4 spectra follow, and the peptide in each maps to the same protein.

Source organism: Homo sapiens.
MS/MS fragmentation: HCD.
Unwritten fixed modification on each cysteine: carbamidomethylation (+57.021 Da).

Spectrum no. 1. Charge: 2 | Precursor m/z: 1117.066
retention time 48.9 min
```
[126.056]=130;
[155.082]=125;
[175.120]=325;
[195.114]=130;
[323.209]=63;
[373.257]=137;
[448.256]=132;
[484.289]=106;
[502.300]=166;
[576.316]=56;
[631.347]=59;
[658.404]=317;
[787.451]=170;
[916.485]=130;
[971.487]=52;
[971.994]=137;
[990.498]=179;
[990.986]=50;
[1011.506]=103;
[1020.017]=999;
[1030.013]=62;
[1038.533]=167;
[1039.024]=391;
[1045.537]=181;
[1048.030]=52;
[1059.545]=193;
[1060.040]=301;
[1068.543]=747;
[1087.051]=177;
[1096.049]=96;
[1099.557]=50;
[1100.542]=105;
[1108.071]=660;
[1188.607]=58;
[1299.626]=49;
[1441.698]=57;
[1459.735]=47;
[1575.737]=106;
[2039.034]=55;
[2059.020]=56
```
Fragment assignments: PG internal (155.082), y1 (175.120), b2 (195.114), y3 (373.257), b5 (448.256), y4-H2O (484.289), y4 (502.300), b7 (576.316), y5 (658.404), y6 (787.451), y7 (916.485), y19 2+ (971.487), y20-NH3 2+ (1011.506), y20 2+ (1020.017), b21 2+ (1030.013), y8 (1045.537), y21-NH3 2+ (1060.040), y21 2+ (1068.543), prec-H2O 2+ (1108.071), b14 (1188.607), b15-H2O (1299.626), y13-NH3 (1441.698), b17 (1575.737), y20 (2039.034), b21 (2059.020)
Matches:
1. PPPGVGAQAAAAAEEEEREVVR 99%

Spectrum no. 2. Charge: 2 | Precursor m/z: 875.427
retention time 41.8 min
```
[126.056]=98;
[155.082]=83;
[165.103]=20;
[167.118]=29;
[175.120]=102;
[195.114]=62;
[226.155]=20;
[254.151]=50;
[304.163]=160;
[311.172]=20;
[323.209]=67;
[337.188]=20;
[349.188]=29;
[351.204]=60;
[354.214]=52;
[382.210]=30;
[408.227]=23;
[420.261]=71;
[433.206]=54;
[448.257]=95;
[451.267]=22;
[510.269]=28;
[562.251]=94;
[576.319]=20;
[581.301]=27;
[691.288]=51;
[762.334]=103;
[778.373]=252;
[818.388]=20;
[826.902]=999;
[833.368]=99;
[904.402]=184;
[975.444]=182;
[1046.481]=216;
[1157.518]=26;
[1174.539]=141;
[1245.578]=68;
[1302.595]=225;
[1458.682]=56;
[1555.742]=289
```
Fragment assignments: PG internal (155.082), a2 (167.118), y1 (175.120), b2 (195.114), PGV internal (254.151), y2 (304.163), PGVG internal (311.172), b4 (349.188), PPGV internal (351.204), PGVGA internal (382.210), PPGVG internal (408.227), a5 (420.261), y3 (433.206), b5 (448.257), PGVGAQ internal (510.269), y4 (562.251), b7 (576.319), y5 (691.288), y6 (762.334), y16 2+ (778.373), y17-NH3 2+ (818.388), y17 2+ (826.902), y7 (833.368), y8 (904.402), y9 (975.444), y10 (1046.481), y11-NH3 (1157.518), y11 (1174.539), y12 (1245.578), y13 (1302.595), y15 (1458.682), y16 (1555.742)
Matches:
1. PPPGVGAQAAAAAEEEER 99%

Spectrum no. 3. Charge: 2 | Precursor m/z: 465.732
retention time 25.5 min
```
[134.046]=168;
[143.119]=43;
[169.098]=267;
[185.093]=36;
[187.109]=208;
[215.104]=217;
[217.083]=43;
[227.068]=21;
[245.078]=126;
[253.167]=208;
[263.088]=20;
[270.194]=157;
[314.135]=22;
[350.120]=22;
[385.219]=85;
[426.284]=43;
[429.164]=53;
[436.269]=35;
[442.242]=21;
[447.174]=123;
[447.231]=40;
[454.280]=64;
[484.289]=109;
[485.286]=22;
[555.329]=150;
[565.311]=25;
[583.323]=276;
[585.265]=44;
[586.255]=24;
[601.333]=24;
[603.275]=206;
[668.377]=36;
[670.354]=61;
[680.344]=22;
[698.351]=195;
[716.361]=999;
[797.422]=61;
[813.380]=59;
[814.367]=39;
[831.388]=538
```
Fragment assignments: y1 (134.046), PS internal (185.093), a2 (187.109), b2 (215.104), SE internal (217.083), y2-H2O (245.078), y2 (263.088), IR internal (270.194), PSE internal (314.135), y3 (350.120), DIR internal (385.219), y4-H2O (429.164), y4 (447.174), IRPS internal (454.280), b4 (484.289), y5-H2O (585.265), y5-NH3 (586.255), y5 (603.275), b6 (668.377), y6-H2O (698.351), y6 (716.361), b7 (797.422), y7-H2O (813.380), y7-NH3 (814.367), y7 (831.388)
Matches:
1. VDIRPSED 99%

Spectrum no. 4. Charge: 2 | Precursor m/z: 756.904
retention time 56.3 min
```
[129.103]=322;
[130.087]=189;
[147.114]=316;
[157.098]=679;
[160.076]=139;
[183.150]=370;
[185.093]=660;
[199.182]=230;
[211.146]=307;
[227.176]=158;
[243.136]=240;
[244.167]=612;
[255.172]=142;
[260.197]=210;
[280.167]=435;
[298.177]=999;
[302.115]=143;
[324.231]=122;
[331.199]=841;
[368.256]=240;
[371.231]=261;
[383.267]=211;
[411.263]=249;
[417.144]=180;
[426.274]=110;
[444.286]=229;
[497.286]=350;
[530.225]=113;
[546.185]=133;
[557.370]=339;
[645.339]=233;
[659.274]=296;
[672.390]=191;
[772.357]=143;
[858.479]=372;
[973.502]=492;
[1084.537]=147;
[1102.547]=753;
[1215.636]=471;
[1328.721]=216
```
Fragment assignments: y1-H2O (129.103), y1-NH3 (130.087), y1 (147.114), a2 (157.098), PL-CO internal (183.150), b2 (185.093), LL-CO internal (199.182), PL internal (211.146), LL internal (227.176), LE internal (243.136), y2 (244.167), b3-H2O (280.167), b3 (298.177), DW internal (302.115), PLL internal (324.231), y3 (331.199), a4 (383.267), b4 (411.263), DWD internal (417.144), y4-H2O (426.274), y4 (444.286), DWDI internal (530.225), EDWD internal (546.185), y5 (557.370), y6 (672.390), y7 (858.479), y8 (973.502), y9-H2O (1084.537), y9 (1102.547), y10 (1215.636), y11 (1328.721)
Matches:
1. SPLLEDWDIISPK 99%

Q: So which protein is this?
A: TBC1 domain family member 25 (TBC1D25, Q3MII6).

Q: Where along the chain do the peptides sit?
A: PPPGVGAQAAAAAEEEER (16-33), PPPGVGAQAAAAAEEEEREVVR (16-37), VDIRPSED (122-129), SPLLEDWDIISPK (130-142).

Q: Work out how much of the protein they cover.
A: 43/688 residues (6%).